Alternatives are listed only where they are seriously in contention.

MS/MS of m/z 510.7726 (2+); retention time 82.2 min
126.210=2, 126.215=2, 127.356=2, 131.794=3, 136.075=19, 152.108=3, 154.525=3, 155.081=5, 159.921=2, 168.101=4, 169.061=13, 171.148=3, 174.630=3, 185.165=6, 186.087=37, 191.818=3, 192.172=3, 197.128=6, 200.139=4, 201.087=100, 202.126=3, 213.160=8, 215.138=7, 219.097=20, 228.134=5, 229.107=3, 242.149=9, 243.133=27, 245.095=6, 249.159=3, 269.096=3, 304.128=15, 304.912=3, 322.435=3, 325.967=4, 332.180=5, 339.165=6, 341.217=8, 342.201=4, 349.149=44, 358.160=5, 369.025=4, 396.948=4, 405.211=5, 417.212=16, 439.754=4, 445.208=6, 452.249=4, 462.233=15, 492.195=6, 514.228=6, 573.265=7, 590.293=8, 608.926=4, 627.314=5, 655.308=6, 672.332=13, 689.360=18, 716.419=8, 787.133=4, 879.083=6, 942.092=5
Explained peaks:
  219.097 y(2)
  332.180 y(3)
  186.087 b(2)
  349.149 b(3)
  462.233 b(4)
  590.293 b(5)
  689.360 b(6)
  201.087 y(2)-H2O
  169.061 b(2)-NH3
  445.208 b(4)-NH3
  573.265 b(5)-NH3
  672.332 b(6)-NH3
  185.165 int. VL-CO
  200.139 int. QV-CO
  213.160 int. VL
  215.138 int. LE-CO
  228.134 int. QV
  242.149 int. LQ
  243.133 int. LE
  341.217 int. LQV
  342.201 int. VLE
  405.211 int. YLQ
  136.075 Imm-Y
Likeliest peptide: ANYLQVLEA
Match probability: 0.99
Mods: none | Molecular formula: C46H73N11O15 | Precursor error: +1.8 ppm | Bonds covered: 6 of 8 | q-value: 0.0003 | Source protein: H-NS histone family protein (THSYN_07595, A0A2K8U5J4) | Location: 127-135

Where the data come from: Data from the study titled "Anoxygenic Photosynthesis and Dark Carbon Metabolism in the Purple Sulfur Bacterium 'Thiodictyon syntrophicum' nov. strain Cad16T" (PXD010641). The biological source of the sample is Candidatus Thiodictyon syntrophicum str. Cad16. The digesting enzyme was trypsin. Acquired on Q Exactive with HCD.